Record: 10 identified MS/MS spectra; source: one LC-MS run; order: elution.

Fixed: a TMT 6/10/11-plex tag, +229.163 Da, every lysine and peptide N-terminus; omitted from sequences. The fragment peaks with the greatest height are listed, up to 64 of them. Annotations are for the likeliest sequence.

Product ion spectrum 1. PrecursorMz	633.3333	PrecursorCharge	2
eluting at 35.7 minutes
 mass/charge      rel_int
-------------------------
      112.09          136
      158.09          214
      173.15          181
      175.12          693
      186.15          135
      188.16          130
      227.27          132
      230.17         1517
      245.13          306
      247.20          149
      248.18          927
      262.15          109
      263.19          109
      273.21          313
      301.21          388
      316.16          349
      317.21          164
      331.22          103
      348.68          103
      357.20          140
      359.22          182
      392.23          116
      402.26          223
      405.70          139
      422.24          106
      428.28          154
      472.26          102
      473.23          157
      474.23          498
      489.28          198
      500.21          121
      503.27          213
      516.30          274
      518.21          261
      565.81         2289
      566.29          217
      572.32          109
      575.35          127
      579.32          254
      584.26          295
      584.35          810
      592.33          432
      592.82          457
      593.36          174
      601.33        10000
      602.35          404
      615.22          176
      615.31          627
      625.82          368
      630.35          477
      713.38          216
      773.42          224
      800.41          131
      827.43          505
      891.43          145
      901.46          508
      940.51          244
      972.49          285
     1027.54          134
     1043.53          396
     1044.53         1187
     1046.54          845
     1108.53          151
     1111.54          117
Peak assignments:
175.12  y1 +R
262.15  y2 +S
489.28  y4 +NL
301.21  b1 +A
402.26  b2 +T
516.30  b3 +N
630.35  b4 +N
891.43  b6 +M(ox)N
158.09  y1-NH3
245.13  y2-NH3
472.26  y4-NH3
572.32  y5-CH4SO
800.41  y7-CH4SO
901.46  y8-CH4SO
474.23  y8-H2O++
713.38  b5-CH4SO
827.43  b6-CH4SO
940.51  b7-CH4SO
1027.54  b8-CH4SO
273.21  a1
602.35  a4
601.33  parent-CH4SO++
112.09  immonium R-NH3
230.17  whole tag
Leading candidate: ATNNM(ox)NLSR
Probability correct: 90%
Molecular formula: C47[13C]4H89N16[15N]O18S
Precursor error: +9.8 ppm
Intensity explained: 57%
Measured neutral mass: 1264.652 Da

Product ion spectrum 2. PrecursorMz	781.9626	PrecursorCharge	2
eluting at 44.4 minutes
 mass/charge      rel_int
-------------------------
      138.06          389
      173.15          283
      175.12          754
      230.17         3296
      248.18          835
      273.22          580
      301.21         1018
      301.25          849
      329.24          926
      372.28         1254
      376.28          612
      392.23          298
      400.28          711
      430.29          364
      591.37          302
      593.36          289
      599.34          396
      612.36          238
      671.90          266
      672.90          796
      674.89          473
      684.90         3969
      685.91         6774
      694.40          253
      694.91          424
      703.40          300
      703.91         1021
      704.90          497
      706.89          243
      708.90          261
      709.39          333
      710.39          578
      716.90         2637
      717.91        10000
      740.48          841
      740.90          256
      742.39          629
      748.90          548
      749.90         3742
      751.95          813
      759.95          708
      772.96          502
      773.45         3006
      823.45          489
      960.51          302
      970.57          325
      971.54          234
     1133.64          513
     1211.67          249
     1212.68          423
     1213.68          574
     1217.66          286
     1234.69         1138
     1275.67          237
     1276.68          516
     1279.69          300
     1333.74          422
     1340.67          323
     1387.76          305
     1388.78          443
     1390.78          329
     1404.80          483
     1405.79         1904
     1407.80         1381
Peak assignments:
175.12  y1 +R
740.48  y4 +HAK
970.57  y6 +TE
1133.64  y7 +Y
1234.69  y8 +T
329.24  b1 +V
430.29  b2 +T
593.36  b3 +Y
694.40  b4 +T
823.45  b5 +E
960.51  b6 +H
694.91  b8++ +AK
1217.66  y8-NH3
685.91  b8-H2O++
301.25  a1
772.96  parent-H2O++
773.45  parent-NH3++
230.17  whole tag
Leading candidate: VTYTEHAKR
Probability correct: 99%
Molecular formula: C64[13C]8H117N17[15N]2O19
Precursor error: +7.9 ppm
Intensity explained: 33%
Measured neutral mass: 1561.911 Da

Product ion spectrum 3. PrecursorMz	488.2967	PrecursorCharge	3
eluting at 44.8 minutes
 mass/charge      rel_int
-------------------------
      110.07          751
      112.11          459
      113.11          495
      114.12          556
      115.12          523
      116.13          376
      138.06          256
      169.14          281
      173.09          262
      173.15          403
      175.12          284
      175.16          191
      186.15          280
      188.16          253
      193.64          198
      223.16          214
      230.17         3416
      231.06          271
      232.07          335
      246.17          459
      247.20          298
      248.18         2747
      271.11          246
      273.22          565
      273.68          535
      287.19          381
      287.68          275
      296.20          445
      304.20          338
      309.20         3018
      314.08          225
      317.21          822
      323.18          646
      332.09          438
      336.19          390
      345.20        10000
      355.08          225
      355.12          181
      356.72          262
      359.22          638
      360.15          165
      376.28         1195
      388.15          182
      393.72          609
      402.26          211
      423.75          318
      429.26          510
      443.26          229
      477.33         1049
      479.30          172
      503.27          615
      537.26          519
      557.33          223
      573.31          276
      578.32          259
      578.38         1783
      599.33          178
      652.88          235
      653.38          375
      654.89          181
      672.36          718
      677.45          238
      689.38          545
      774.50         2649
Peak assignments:
376.28  y1 +K
477.33  y2 +T
578.38  y3 +T
677.45  y4 +V
774.50  y5 +P
193.64  b1++ +R
287.68  b3++ +ST
689.38  b4 +D
345.20  b4++
393.72  b5++ +P
443.26  b6++ +V
557.33  b3-NH3
672.36  b4-NH3
336.19  b4-H2O++
230.17  whole tag
Leading candidate: RSTDPVTTK
Probability correct: 99%
Molecular formula: C57[13C]8H113N15[15N]2O20
Precursor error: +8.6 ppm
Intensity explained: 51%
Measured neutral mass: 1461.868 Da

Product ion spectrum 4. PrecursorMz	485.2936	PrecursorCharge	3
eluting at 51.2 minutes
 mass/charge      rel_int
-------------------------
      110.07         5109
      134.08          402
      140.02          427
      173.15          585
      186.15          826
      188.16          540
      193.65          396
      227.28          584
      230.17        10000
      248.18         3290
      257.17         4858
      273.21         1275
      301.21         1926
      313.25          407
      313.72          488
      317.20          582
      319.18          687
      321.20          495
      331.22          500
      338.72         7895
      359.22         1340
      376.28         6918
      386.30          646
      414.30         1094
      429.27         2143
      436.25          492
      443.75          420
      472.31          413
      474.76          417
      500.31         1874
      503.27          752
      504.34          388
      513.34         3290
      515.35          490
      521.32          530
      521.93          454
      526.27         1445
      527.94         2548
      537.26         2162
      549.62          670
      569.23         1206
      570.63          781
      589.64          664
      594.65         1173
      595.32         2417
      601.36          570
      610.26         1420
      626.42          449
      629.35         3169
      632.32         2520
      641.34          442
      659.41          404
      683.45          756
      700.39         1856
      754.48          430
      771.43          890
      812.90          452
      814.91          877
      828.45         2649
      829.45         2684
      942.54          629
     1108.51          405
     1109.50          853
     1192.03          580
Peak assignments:
376.28  y1 +K
513.34  y2 +H
257.17  y2++
626.42  y3 +L
313.72  y3++
683.45  y4 +G
754.48  y5 +A
301.21  b1 +A
429.27  b2 +Q
500.31  b3 +A
629.35  b4 +E
700.39  b5 +A
771.43  b6 +A
828.45  b7 +G
273.21  a1
472.31  a3
601.36  a4
110.07  immonium H
230.17  whole tag
829.45  b7 13C
Leading candidate: AQAEAAGLHK
Probability correct: 99%
Molecular formula: C58[13C]8H110N16[15N]2O18
Precursor error: +9.3 ppm
Intensity explained: 53%
Measured neutral mass: 1452.859 Da

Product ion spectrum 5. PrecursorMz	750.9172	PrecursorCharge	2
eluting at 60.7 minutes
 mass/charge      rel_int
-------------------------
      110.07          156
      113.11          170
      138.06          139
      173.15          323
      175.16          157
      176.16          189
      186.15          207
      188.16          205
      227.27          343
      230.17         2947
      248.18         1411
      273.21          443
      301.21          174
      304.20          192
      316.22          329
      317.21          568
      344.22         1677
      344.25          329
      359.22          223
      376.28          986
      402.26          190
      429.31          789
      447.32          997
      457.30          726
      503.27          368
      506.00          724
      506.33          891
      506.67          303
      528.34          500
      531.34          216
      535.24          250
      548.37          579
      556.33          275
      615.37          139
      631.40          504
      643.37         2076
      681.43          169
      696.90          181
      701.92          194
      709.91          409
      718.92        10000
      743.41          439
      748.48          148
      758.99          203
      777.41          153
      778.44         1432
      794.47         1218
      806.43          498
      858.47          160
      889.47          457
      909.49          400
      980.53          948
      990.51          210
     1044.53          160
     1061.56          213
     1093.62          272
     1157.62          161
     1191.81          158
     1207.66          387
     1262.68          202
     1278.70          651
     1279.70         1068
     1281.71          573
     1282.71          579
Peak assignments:
376.28  y1 +K
447.32  y2 +A
548.37  y3 +T
858.47  y5 +YM(ox)
1044.53  y7 +AD
1157.62  y8 +I
344.22  b1 +N
457.30  b2 +I
528.34  b3 +A
643.37  b4 +D
806.43  b5 +Y
531.34  y3-NH3
631.40  y4-CH4SO
794.47  y5-CH4SO
909.49  y6-CH4SO
980.53  y7-CH4SO
1093.62  y8-CH4SO
889.47  b6-CH4SO
990.51  b7-CH4SO
1061.56  b8-CH4SO
316.22  a1
429.31  a2
615.37  a4
778.44  a5
718.92  parent-CH4SO++
230.17  whole tag
Leading candidate: NIADYM(ox)TAK
Probability correct: 99%
Molecular formula: C60[13C]8H111N13[15N]2O20S
Precursor error: +9.2 ppm
Intensity explained: 68%
Measured neutral mass: 1499.820 Da

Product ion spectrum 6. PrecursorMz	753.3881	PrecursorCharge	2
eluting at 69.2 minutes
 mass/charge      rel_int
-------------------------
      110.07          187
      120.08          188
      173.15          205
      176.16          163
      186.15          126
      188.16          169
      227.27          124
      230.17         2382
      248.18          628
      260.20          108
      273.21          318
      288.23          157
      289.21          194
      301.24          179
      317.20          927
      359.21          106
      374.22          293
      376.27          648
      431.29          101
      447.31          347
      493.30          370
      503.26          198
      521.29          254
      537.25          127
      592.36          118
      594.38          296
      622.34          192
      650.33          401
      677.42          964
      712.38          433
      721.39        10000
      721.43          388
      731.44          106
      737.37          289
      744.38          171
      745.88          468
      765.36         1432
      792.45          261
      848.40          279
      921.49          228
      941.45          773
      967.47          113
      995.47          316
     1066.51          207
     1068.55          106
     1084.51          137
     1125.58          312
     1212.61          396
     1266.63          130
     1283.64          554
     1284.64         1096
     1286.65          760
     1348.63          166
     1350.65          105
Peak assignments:
376.27  y1 +K
447.31  y2 +A
594.38  y3 +F
317.20  b1 +S
374.22  b2 +G
521.29  b3 +F
650.33  b4 +E
765.36  b5 +D
677.42  y4-CH4SO
792.45  y5-CH4SO
921.49  y6-CH4SO
967.47  y6-H2O
1068.55  y7-CH4SO
1125.58  y8-CH4SO
848.40  b6-CH4SO
995.47  b7-CH4SO
1066.51  b8-CH4SO
289.21  a1
493.30  a3
622.34  a4
737.37  a5
721.39  parent-CH4SO++
744.38  parent-H2O++
120.08  immonium F
230.17  whole tag
Leading candidate: SGFEDM(ox)FAK
Probability correct: 99%
Molecular formula: C62[13C]8H106N12[15N]2O20S
Precursor error: -1.4 ppm
Intensity explained: 71%
Measured neutral mass: 1504.762 Da

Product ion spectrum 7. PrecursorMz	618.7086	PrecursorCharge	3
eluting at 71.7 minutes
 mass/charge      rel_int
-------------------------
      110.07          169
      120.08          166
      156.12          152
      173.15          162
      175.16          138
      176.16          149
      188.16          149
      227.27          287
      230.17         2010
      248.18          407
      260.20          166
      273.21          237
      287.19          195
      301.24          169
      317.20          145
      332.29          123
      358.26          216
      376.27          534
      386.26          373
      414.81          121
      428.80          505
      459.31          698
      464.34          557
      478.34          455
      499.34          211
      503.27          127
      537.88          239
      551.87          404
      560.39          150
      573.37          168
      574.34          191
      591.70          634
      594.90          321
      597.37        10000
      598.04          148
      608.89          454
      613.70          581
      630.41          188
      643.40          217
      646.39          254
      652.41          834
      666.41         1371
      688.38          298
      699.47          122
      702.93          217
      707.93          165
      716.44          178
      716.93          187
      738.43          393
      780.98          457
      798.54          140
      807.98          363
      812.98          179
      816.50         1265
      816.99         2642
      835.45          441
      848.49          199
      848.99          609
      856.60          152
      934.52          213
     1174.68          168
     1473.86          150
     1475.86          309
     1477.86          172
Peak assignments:
376.27  y1 +K
287.19  b1 +G
386.26  b2 +V
499.34  b3 +I
856.60  b4 +K
428.80  b4++
478.34  b5++ +V
551.87  b6++ +F
608.89  b7++ +N
666.41  b8++ +D
459.31  y2-CH4SO
574.34  y3-CH4SO
688.38  y4-CH4SO
835.45  y5-CH4SO
934.52  y6-CH4SO
358.26  a2
597.37  parent-CH4SO+++
120.08  immonium F
230.17  whole tag
Leading candidate: GVIKVFNDM(ox)K
Probability correct: 90%
Molecular formula: C76[13C]12H147N16[15N]3O21S
Precursor error: -0.7 ppm
Intensity explained: 56%
Measured neutral mass: 1853.104 Da

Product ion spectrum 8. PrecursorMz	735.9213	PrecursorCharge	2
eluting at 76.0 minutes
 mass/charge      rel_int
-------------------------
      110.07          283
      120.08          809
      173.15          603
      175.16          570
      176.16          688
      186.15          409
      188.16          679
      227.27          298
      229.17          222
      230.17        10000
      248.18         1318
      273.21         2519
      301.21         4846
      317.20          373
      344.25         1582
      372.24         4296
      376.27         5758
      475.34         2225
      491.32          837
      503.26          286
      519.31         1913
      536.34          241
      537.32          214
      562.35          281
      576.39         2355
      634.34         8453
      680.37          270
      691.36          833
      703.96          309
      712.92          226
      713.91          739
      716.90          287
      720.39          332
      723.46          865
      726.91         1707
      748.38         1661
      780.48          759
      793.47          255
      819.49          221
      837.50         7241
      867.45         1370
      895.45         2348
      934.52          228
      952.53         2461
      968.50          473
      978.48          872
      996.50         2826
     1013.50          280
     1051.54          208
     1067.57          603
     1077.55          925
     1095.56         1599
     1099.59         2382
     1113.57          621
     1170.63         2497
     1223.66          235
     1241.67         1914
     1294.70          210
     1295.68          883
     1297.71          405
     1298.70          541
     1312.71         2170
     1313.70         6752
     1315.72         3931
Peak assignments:
376.27  y1 +K
475.34  y2 +V
576.39  y3 +T
723.46  y4 +F
780.48  y5 +G
837.50  y6 +G
952.53  y7 +D
1099.59  y8 +F
1170.63  y9 +A
301.21  b1 +A
372.24  b2 +A
519.31  b3 +F
634.34  b4 +D
691.36  b5 +G
748.38  b6 +G
895.45  b7 +F
996.50  b8 +T
1095.56  b9 +V
819.49  y6-H2O
934.52  y7-H2O
978.48  b8-H2O
1077.55  b9-H2O
273.21  a1
344.25  a2
491.32  a3
720.39  a6
867.45  a7
968.50  a8
1067.57  a9
726.91  parent-H2O++
120.08  immonium F
230.17  whole tag
Leading candidate: AAFDGGFTVK
Probability correct: 99%
Molecular formula: C63[13C]8H109N13[15N]2O18
Precursor error: -0.2 ppm
Intensity explained: 74%
Measured neutral mass: 1469.828 Da

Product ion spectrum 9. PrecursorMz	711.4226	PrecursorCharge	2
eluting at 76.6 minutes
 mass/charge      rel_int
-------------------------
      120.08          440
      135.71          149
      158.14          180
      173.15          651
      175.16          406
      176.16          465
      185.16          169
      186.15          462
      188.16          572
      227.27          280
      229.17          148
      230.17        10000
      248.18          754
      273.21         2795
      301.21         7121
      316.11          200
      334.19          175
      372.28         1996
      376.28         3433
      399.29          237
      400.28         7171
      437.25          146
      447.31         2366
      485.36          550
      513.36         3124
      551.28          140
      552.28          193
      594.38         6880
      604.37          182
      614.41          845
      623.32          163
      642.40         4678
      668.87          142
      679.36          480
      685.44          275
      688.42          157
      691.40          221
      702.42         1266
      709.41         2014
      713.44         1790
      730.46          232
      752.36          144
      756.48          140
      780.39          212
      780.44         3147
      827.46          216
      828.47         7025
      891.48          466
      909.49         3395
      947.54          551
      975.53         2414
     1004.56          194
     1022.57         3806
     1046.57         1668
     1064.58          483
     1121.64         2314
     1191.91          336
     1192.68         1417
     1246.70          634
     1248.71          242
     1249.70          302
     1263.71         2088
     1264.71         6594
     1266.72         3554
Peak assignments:
376.28  y1 +K
447.31  y2 +A
594.38  y3 +F
709.41  y4 +D
780.44  y5 +A
909.49  y6 +E
1022.57  y7 +L
1121.64  y8 +V
301.21  b1 +A
400.28  b2 +V
513.36  b3 +L
642.40  b4 +E
713.44  b5 +A
828.47  b6 +D
975.53  b7 +F
1046.57  b8 +A
691.40  y4-H2O
891.48  y6-H2O
1004.56  y7-H2O
273.21  a1
372.28  a2
485.36  a3
614.41  a4
685.44  a5
947.54  a7
702.42  parent-H2O++
316.11  internal-EAD
120.08  immonium F
230.17  whole tag
Leading candidate: AVLEADFAK
Probability correct: 99%
Molecular formula: C60[13C]8H110N12[15N]2O18
Precursor error: -1.8 ppm
Intensity explained: 78%
Measured neutral mass: 1420.831 Da

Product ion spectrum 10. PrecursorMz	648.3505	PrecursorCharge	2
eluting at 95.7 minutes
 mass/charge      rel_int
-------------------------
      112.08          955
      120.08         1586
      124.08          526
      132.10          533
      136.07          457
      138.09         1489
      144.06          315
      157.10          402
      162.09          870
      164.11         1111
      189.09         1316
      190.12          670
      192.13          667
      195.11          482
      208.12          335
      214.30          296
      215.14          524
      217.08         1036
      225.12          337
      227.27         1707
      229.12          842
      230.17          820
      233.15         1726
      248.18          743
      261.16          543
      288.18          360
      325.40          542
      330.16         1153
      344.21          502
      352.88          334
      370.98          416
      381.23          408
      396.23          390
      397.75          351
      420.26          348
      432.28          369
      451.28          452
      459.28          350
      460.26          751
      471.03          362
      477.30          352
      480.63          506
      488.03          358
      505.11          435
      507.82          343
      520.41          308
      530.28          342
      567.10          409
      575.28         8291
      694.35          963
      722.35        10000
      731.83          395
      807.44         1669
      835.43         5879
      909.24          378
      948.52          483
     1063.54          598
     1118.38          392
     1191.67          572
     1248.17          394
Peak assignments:
132.10  y1 +L
233.15  y2 +T
460.26  b2 +TE
575.28  b3 +D
722.35  b4 +F
835.43  b5 +I
948.52  b6 +I
1063.54  b7 +D
215.14  y2-H2O
330.16  y3-H2O
694.35  a4
807.44  a5
189.09  internal-DT-CO
217.08  internal-DT
229.12  internal-ID
261.16  internal-FI
120.08  immonium F
230.17  whole tag
Leading candidate: TEDFIIDTL
Probability correct: 99%
Molecular formula: C56[13C]4H95N10[15N]O20
Precursor error: +0.4 ppm
Intensity explained: 64%
Measured neutral mass: 1294.686 Da

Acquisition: The sample originates from Homo sapiens. MHC-I peptide immunoprecipitation from melanoma cell lines treated with MEK inhibitors (binimetinib or trametinib), multiplexed quantitative LC-MS/MS on Orbitrap Q Exactive HF-X or Orbitrap Exploris 480. Sample details: strain: SK-MEL-28; material: melanoma cells. Enzymatic digestion was performed using trypsin. The instrument was Orbitrap Exploris 480, and the fragmentation method was HCD.